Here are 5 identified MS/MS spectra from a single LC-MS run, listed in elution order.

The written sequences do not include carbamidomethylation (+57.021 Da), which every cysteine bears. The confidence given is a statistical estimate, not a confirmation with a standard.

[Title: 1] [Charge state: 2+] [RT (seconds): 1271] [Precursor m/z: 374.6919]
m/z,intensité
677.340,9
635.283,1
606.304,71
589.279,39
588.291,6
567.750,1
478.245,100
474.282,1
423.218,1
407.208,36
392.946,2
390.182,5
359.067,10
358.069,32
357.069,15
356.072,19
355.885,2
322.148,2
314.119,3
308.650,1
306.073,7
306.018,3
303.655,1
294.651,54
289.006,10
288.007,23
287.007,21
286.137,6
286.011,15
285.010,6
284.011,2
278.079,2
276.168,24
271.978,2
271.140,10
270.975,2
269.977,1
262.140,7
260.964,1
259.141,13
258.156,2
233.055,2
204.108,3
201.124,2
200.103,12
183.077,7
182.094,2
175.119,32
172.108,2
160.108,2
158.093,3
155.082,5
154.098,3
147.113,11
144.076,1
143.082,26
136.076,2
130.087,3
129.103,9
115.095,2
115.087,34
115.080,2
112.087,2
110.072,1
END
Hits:
1. AAQAMTR (almost certain, 99%)
Modifications: none | Protein match: Tropomodulin-4 (TMOD4, Q9NZQ9) | Precursor neutral mass: 747.369 Da
Fragment assignments: imm. R-NH3 at 112.09 | a2 at 115.09 | b2 at 143.08 | y1-NH3 at 158.09 | int(AQ-CO) at 172.11 | y1 at 175.12 | int(AQ) at 200.10 | y2-H2O at 258.16 | y2-NH3 at 259.14 | b3 at 271.14 | y2 at 276.17 | y5-H2O++ at 294.65 | y5++ at 303.66 | y3-NH3 at 390.18 | y3 at 407.21 | y4 at 478.25 | y5-H2O at 588.29 | y5-NH3 at 589.28 | y5 at 606.30 | y6 at 677.34

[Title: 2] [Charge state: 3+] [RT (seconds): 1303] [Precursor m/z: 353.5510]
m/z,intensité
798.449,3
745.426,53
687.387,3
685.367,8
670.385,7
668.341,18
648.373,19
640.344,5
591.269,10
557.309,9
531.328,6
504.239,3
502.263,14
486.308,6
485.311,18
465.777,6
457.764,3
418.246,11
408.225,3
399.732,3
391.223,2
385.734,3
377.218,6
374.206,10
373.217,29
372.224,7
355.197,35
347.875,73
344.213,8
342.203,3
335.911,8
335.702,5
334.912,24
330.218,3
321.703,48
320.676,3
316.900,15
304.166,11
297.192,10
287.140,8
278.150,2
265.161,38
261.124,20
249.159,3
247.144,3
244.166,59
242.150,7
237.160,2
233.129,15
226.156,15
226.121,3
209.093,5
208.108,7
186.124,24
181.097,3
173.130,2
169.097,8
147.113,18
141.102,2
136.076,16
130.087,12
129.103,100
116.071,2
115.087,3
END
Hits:
1. KGKPYIQPK (almost certain, 99%)
Modifications: none | Protein match: Tropomodulin-4 (TMOD4, Q9NZQ9) | Precursor neutral mass: 1057.631 Da
Fragment assignments: y1-H2O at 129.10 | y1-NH3 at 130.09 | imm. Y at 136.08 | y1 at 147.11 | b2-NH3 at 169.10 | b2 at 186.12 | int(QP) at 226.12 | y2-H2O at 226.16 | int(PY-CO) at 233.13 | int(IQ) at 242.15 | y2 at 244.17 | int(PY) at 261.12 | b3-NH3 at 297.19 | b6-NH3++ at 335.70 | b6++ at 344.21 | prec-NH3+++ at 347.88 | y3-NH3 at 355.20 | y3 at 372.22 | y6++ at 373.22 | int(PYI) at 374.21 | b7-NH3++ at 399.73 | y8++ at 465.78 | y4 at 485.31 | b5-NH3 at 557.31 | y5 at 648.37 | y6 at 745.43 | b7-NH3 at 798.45

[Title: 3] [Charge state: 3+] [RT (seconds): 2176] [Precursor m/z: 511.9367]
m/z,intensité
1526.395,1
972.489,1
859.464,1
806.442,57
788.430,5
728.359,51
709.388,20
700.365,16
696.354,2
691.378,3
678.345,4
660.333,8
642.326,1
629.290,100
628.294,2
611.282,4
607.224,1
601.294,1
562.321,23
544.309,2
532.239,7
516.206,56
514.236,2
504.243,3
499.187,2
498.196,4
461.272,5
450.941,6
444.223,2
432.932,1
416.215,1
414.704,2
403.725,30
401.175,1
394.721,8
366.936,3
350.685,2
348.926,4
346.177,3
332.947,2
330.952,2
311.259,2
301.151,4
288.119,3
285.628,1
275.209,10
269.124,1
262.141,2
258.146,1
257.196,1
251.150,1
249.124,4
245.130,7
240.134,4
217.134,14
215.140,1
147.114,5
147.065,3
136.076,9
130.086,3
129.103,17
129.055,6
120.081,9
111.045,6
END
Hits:
1. ERDDLVPFTGEKK (almost certain, 99%)
Modifications: none | Protein match: Tropomodulin-4 (TMOD4, Q9NZQ9) | Precursor neutral mass: 1532.788 Da
Fragment assignments: imm. F at 120.08 | y1-H2O at 129.10 | y1-NH3 at 130.09 | y1 at 147.11 | int(PF-CO) at 217.13 | int(EK-H2O) at 240.13 | int(PF) at 245.13 | int(FT) at 249.12 | y2-H2O at 257.20 | int(EK) at 258.15 | b2-NH3 at 269.12 | y2 at 275.21 | int(TGE) at 288.12 | int(PFT) at 346.18 | y7-H2O++ at 394.72 | b3 at 401.18 | y7++ at 403.73 | int(TGEK) at 416.22 | y4 at 461.27 | b4-H2O at 498.20 | b4 at 516.21 | int(PFTGE) at 532.24 | y5-H2O at 544.31 | y5 at 562.32 | a5 at 601.29 | b5-H2O at 611.28 | b5 at 629.29 | int(PFTGEK) at 660.33 | y6-H2O at 691.38 | a6 at 700.37 | y6 at 709.39 | b6 at 728.36 | y7-H2O at 788.43 | y7 at 806.44 | b8 at 972.49

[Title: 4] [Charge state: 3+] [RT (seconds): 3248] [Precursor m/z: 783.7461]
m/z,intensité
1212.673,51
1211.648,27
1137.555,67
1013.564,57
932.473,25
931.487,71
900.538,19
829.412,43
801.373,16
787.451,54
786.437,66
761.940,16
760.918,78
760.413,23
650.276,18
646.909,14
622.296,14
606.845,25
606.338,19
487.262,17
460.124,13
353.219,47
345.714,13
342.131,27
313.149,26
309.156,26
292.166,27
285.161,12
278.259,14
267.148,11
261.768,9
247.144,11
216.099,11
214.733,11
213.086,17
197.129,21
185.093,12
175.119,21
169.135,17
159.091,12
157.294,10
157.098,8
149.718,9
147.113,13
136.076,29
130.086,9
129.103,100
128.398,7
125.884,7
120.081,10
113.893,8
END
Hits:
1. YKPVPDEPPNPTNIEEILKR (highly likely, 90%)
Modifications: none | Protein match: Tropomodulin-4 (TMOD4, Q9NZQ9) | Precursor neutral mass: 2348.216 Da
Fragment assignments: imm. Y at 136.08 | y1 at 175.12 | b2 at 292.17 | int(PPN) at 309.16 | int(NPT) at 313.15 | int(PDE) at 342.13 | y10++ at 606.85 | int(PDEPPN) at 650.28 | y13++ at 760.92 | b7 at 829.41 | y7 at 900.54 | y16++ at 931.49 | b10 at 1137.56 | y10 at 1212.67

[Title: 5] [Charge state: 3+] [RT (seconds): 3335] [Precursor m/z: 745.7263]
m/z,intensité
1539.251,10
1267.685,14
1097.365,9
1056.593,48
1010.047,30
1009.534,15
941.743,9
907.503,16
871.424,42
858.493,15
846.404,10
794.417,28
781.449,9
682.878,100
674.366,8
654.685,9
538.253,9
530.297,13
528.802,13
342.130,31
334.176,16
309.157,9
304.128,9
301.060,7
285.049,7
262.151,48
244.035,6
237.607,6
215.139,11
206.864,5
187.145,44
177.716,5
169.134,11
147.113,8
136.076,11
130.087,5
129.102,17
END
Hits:
1. (+42.01)-YKPVPDEPPNPTNIEEILK (highly likely, 90%)
Modifications: acetylation on the N-terminus | Protein match: Tropomodulin-4 (TMOD4, Q9NZQ9) | Precursor neutral mass: 2234.157 Da
Fragment assignments: y1-H2O at 129.10 | y1-NH3 at 130.09 | imm. Y at 136.08 | y1 at 147.11 | y3++ at 187.15 | int(PPN) at 309.16 | b2 at 334.18 | int(PDE) at 342.13 | y9++ at 528.80 | b4 at 530.30 | int(PVPDE) at 538.25 | y12-NH3++ at 674.37 | y12++ at 682.88 | y7 at 858.49 | b7 at 871.42 | y9 at 1056.59 | y11 at 1267.69

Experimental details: The biological source of the sample is Homo sapiens. The protein sample was treated with trypsin for digestion. These are HCD spectra.